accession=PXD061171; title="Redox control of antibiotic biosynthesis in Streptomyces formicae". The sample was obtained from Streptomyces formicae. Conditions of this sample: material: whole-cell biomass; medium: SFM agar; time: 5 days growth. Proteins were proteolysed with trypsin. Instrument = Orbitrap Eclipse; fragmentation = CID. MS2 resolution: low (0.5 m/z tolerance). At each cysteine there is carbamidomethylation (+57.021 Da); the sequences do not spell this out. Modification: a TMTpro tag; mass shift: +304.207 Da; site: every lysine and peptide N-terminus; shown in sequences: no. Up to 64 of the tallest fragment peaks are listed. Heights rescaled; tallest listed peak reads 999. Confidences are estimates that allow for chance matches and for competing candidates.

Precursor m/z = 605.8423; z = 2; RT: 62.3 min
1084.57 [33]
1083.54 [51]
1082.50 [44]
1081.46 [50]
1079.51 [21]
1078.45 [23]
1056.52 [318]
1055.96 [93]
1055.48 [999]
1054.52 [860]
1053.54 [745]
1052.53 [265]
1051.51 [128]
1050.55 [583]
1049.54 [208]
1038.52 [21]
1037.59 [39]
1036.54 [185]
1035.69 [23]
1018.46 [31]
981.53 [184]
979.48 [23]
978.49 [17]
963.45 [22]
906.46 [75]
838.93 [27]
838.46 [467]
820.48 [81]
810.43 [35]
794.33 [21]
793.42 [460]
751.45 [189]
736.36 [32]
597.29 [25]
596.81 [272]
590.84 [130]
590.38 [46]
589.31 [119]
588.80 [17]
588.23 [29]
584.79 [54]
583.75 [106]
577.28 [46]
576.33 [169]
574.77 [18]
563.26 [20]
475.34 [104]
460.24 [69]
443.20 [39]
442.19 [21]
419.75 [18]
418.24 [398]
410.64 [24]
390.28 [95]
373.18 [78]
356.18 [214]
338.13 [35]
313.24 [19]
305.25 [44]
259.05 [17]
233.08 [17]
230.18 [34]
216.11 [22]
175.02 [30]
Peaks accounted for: 175.02 [y1 +R] | 373.18 [y3 +PT] | 460.24 [y4 +S] | 736.36 [y6 +EF] | 793.42 [y7 +G] | 418.24 [b1 +L] | 475.34 [b2 +G] | 751.45 [b4 +EF] | 838.46 [b5 +S] | 1036.54 [b7 +PT] | 356.18 [y3-NH3] | 442.19 [y4-H2O] | 443.20 [y4-NH3] | 589.31 [y5-H2O] | 820.48 [b5-H2O] | 1018.46 [b7-H2O] | 390.28 [a1] | 576.33 [a3] | 810.43 [a5] | 596.81 [prec-H2O++] | 794.33 [y7 13C] | 1037.59 [b7 13C]
Sequence: LGEFSPTR [confident]
Modifications: only the fixed ones; Molecular formula: C48[13C]7H88N12[15N]2O16; Theoretical neutral mass: 1209.6678 Da; Mass error: +1.8 ppm; Measured neutral mass: 1209.670 Da